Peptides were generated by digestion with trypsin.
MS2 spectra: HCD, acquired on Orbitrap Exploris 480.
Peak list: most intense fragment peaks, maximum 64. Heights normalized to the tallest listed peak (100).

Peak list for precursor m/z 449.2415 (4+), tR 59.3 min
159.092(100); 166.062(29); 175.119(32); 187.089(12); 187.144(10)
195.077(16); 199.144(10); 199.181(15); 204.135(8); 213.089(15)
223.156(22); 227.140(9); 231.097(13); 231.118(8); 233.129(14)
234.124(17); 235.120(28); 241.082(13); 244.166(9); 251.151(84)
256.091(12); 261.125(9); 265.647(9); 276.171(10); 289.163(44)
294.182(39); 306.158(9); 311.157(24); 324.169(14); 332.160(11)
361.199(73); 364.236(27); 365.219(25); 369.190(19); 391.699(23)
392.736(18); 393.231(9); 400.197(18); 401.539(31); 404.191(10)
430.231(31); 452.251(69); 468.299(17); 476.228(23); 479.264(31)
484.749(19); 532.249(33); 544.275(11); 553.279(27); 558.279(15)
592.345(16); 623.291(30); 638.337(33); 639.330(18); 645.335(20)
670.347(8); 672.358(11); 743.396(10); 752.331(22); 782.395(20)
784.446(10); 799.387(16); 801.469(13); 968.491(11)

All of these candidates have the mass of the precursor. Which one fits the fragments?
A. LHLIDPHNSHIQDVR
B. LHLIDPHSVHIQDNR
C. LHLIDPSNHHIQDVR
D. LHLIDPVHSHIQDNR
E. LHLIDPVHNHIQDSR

Pick B, LHLIDPHSVHIQDNR.

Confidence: very strong, 99%
Ion assignments:
b2: 251.151
y2: 289.163
y4: 532.249
y1: 175.119
y10+++: 401.539
int(HLID): 479.264
b3: 364.236
y9++: 553.279
y6++: 391.699
a2: 223.156
y5: 645.335
y6: 782.395
y9+++: 369.190
y8++: 484.749
b5: 592.345
int(PHSVH): 558.279
int(HSV): 324.169
y8: 968.491
y9-H2O++: 544.275
y3: 404.191
int(HSV-H2O): 306.158